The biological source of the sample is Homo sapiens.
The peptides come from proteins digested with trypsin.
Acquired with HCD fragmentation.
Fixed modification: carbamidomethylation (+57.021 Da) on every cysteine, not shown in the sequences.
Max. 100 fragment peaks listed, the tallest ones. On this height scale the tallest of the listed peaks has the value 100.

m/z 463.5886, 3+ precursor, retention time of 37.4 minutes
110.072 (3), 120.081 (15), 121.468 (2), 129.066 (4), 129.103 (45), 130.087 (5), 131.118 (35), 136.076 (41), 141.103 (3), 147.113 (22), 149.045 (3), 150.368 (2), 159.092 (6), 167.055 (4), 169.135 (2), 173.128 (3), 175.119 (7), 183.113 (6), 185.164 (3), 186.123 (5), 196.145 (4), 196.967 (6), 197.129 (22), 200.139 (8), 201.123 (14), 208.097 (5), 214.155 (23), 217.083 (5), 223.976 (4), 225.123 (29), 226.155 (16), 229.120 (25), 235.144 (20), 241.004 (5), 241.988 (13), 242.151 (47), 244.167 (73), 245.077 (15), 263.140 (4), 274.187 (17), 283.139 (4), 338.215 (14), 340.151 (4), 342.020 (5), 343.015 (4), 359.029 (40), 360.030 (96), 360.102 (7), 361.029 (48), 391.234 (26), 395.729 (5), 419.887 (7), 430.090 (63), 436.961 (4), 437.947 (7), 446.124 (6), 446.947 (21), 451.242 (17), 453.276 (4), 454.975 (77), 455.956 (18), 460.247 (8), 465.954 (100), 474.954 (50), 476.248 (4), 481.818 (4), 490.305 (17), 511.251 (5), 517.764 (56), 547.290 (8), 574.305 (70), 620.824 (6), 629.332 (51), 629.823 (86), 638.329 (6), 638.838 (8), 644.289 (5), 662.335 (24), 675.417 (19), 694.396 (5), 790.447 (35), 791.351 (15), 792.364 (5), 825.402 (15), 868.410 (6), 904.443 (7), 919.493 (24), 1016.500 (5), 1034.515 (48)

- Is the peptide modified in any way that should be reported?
  No.

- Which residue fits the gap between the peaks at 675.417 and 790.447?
  Between the peaks lies a gap of 115.030, matching aspartate (D), for which the residue mass is 115.027.

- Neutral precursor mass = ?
  Neutral mass = 3 × (m/z − 1.00728) = 1387.744 Da.

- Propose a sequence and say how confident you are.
  IQIDEDGKVFPK
Estimated probability: 99%

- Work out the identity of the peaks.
  F immonium at 120.081, y1-H2O at 129.103, y1-NH3 at 130.087, y1 at 147.113, int(GK) at 186.123, int(ID-CO) at 201.123, a2 at 214.155, int(DE-CO) at 217.083, b2-NH3 at 225.123, y2-H2O at 226.155, int(ID) at 229.120, b2 at 242.151, y2 at 244.167, int(DE) at 245.077, y6^2+ at 338.215, int(DED) at 360.102, y3 at 391.234, y7^2+ at 395.729, y8-H2O^2+ at 451.242, y8^2+ at 460.247, y4 at 490.305, y9^2+ at 517.764, y10^2+ at 574.305, y11-H2O^2+ at 629.332, y11-NH3^2+ at 629.823, y11^2+ at 638.329, y6 at 675.417, y7 at 790.447, y8 at 919.493, y9-H2O at 1016.500, y9 at 1034.515

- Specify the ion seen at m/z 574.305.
  m/z 574.305 is assigned as y10^2+, that is, the last 10 residues (IDEDGKVFPK), charge 2+.

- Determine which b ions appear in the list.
  b2.

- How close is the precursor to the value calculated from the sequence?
  A theoretical m/z of 463.5855 puts the error at +6.6 ppm.